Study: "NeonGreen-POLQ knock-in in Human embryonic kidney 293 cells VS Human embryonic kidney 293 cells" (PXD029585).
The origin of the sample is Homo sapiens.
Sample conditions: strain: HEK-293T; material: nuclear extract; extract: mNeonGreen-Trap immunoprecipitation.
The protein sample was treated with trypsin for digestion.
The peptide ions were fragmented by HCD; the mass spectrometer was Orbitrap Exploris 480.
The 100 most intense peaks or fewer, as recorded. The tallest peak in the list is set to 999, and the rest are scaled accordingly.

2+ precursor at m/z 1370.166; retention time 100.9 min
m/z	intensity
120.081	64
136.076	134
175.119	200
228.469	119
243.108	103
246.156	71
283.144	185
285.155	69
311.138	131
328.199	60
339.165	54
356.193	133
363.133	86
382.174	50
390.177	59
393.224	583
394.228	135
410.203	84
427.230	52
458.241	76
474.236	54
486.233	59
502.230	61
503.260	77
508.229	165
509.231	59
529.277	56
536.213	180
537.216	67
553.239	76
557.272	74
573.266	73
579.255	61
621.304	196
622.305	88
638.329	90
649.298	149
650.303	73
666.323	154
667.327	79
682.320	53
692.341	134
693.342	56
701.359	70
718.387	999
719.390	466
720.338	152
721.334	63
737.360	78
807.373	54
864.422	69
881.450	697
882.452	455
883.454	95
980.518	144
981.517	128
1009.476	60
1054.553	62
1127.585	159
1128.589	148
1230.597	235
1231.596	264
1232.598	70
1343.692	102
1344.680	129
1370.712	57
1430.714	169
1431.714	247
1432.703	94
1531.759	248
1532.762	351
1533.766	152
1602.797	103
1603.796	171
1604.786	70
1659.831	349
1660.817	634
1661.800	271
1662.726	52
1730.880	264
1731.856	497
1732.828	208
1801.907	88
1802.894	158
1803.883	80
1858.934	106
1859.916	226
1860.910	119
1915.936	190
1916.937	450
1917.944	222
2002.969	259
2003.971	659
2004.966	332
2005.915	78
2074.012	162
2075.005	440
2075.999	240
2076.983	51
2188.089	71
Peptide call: YFAGNLASGGAAGATSLCFVYPLDFAR
Confidence in the match: 99%
Also possible: none
Monoisotopic mass: 2738.3163 Da | Explained intensity: 57%
Annotation: immonium F (120.08) | immonium Y (136.08) | y1 (175.12) | int AGN (243.11) | y2 (246.16) | a2 (283.14) | int GNL (285.16) | b2 (311.14) | int AGNL (356.19) | b3 (382.17) | int FAGN (390.18) | y3 (393.22) | y3 13C (394.23) | b5-NH3 (536.21) | b5-NH3 13C (537.22) | b5 (553.24) | a6 (638.33) | b6-NH3 (649.30) | b6-NH3 13C (650.30) | b6 (666.32) | b6 13C (667.33) | y6-NH3 (701.36) | y6 (718.39) | y6 13C (719.39) | b7-NH3 (720.34) | b7 (737.36) | b8-NH3 (807.37) | y7-NH3 (864.42) | y7 (881.45) | y7 13C (882.45) | y7 13C2 (883.45) | y8 (980.52) | y8 13C (981.52) | b11 (1009.48) | y9 (1127.59) | y9 13C (1128.59) | y10 (1230.60) | y10 13C (1231.60) | y10 13C2 (1232.60) | y11 (1343.69) | y12 (1430.71) | y12 13C (1431.71) | y13 (1531.76) | y13 13C (1532.76) | y13 13C2 (1533.77) | y14 (1602.80) | y14 13C (1603.80) | y14 13C2 (1604.79) | y15 (1659.83) | y17 (1801.91) | y19 (1915.94) | y20 (2002.97) | y21 (2074.01)